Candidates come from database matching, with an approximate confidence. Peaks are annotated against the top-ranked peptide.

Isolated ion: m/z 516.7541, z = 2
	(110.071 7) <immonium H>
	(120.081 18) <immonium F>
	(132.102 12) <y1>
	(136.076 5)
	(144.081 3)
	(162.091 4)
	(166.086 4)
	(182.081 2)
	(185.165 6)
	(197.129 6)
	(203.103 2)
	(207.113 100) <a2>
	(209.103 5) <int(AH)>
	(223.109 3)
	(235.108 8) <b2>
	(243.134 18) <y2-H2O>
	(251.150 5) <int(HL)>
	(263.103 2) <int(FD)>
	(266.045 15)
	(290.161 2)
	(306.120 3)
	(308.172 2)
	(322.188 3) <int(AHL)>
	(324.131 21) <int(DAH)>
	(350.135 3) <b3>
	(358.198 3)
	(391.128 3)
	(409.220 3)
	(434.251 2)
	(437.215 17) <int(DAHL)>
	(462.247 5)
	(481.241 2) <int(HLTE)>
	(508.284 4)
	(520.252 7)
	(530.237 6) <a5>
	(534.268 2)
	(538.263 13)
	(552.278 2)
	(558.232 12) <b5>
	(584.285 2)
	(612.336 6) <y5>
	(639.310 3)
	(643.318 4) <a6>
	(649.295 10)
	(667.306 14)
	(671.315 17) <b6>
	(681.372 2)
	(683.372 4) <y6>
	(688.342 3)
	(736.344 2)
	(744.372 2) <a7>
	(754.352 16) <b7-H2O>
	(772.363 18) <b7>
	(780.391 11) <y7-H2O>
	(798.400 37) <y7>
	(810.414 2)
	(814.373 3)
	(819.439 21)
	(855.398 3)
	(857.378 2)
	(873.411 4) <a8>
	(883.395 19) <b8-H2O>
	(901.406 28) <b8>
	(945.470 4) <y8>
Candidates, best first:
* SFDAHLTEL	confident, 99%
Modified residues: none
Formula: C46H69N11O16
Calculated mass: 1031.4924 Da
Error: +1.2 ppm
Matched intensity: 71%
Species: Homo sapiens

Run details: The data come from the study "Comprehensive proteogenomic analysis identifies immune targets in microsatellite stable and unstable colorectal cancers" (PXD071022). Sampled organism(s): Homo sapiens. Recorded for this sample: material: primary tumor tissue (sigmoid colon); clinical group: colon adenocarcinoma; extract: HLA class I peptides (W6/32 immunoprecipitation). No enzymatic digestion preceded the measurement of these peptides. The mass spectrometer was Orbitrap Ascend.